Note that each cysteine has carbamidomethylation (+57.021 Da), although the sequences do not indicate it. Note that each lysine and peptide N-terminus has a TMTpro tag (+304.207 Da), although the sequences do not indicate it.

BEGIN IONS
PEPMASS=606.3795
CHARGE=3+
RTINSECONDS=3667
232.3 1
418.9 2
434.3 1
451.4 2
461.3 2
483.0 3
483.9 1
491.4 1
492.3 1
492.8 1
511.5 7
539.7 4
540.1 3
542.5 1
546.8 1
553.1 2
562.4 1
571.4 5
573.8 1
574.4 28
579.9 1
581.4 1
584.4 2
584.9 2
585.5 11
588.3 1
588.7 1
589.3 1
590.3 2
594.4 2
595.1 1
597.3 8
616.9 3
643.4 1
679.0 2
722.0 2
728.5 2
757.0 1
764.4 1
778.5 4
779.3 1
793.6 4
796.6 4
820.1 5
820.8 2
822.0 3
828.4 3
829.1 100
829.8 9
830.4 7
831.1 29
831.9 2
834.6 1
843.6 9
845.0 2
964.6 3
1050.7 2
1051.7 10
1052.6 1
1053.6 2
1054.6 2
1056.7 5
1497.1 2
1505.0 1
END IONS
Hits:
#1 GVAGKPNPLLSR: fairly confident, 90%
Chemical formula: C69[13C]14H143N19[15N]4O21; Precursor mass error: -0.7 ppm; Matched intensity: 11%; Bond coverage: 4 of 11; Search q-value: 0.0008; Neutral mass: 1816.117 Da; Termini: one end was not made by the enzyme
Fragment ions: b5++ at 511.5 | b4-H2O at 571.4 | y5 at 585.5 | b7++ at 616.9 | y10++ at 679.0 | y7 at 796.6 | b11++ at 822.0

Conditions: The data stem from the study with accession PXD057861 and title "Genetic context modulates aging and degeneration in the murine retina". Sample species: Mus musculus. Cleavage enzyme: trypsin. Instrument used: Orbitrap Eclipse. Fragmentation used: CID. The fragment scans are low resolution (about ±0.5 m/z).